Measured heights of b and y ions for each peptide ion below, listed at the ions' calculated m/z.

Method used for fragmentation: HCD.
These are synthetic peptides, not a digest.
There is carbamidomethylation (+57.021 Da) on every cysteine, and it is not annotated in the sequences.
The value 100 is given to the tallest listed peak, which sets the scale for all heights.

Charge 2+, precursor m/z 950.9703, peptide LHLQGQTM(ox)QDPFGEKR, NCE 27
175.119 19 y1
251.150 34 b2
303.214 14 y2
364.234 30 b3
489.278 5 y4
492.293 16 b4
677.373 8 b6
733.399 100 y6
769.357 6 y13^2
825.899 36 y14^2
848.426 6 y7
894.428 16 y15^2
925.456 6 b8
1053.515 5 b9
1123.520 3 y9
1168.542 44 b10
1224.568 6 y10
1409.648 19 y12
1537.706 9 y13
1598.727 5 b14
1650.790 11 y14

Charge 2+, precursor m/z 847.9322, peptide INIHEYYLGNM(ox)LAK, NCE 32
147.113 24 y1
218.150 32 y2
228.134 100 b2
331.234 15 y3
341.218 10 b3
467.227 1 b7^2
478.277 47 b4
523.769 2 b8^2
592.312 6 y5
607.320 49 b5
609.301 12 b10^2
649.334 30 y6
677.827 46 y11^2
682.819 26 b11^2
734.369 10 y12^2
739.361 2 b12^2
762.418 20 y7
770.383 29 b6
774.879 1 b13^2
791.390 8 y13^2
925.481 20 y8
933.446 28 b7
1046.531 16 b8
1088.544 34 y9
1103.552 11 b9
1217.595 43 b10
1354.646 15 y11
1364.630 7 b11
1467.730 2 y12
1477.714 2 b12
1548.752 1 b13

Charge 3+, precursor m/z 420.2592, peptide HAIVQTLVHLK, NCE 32
147.113 11 y1
199.132 4 y3^2
209.103 72 b2
211.132 2 b4^2
248.666 5 y4^2
260.197 21 y2
275.161 8 b5^2
305.208 4 y5^2
322.187 100 b3
325.685 3 b6^2
355.732 2 y6^2
397.256 49 y3
421.256 80 b4
496.324 49 y4
549.314 17 b5
609.408 20 y5
650.362 8 b6
710.456 21 y6
763.446 2 b7
838.515 1 y7
862.515 2 b8

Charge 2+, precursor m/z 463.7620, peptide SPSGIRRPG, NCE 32
173.092 50 y2
185.092 100 b2
272.124 17 b3
328.204 19 y6^2
329.193 42 y3
371.720 17 y7^2
377.720 97 b7^2
420.246 78 y8^2
655.400 14 y6
742.432 31 y7

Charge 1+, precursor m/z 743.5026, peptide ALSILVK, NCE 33
147.113 22 y1
185.128 18 b2
246.181 34 y2
272.160 67 b3
359.265 57 y3
385.245 100 b4
472.349 17 y4
498.329 50 b5
559.381 22 y5
597.397 9 b6
672.465 1 y6

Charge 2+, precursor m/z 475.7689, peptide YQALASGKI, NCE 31
132.102 77 y1
260.197 21 y2
292.129 76 b2
317.218 19 y3
363.166 32 b3
404.250 36 y4
475.287 53 y5
476.250 40 b4
588.372 28 y6
659.409 100 y7
787.467 10 y8

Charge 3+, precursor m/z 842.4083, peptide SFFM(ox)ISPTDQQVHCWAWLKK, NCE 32
147.113 17 y1
235.108 62 b2
275.208 33 y2
382.176 68 b3
388.292 15 y3
529.212 51 b4
564.792 6 y8^2
574.371 17 y4
642.296 10 b5
645.408 6 y5
742.385 12 y11^2
799.898 3 y12^2
826.380 4 b7
831.488 12 y6
850.422 10 y13^2
898.949 81 y14^2
942.465 100 y15^2
991.518 21 y7
999.007 46 y16^2
1072.524 12 y17^2
1128.577 24 y8
1227.646 11 y9
1355.704 6 y10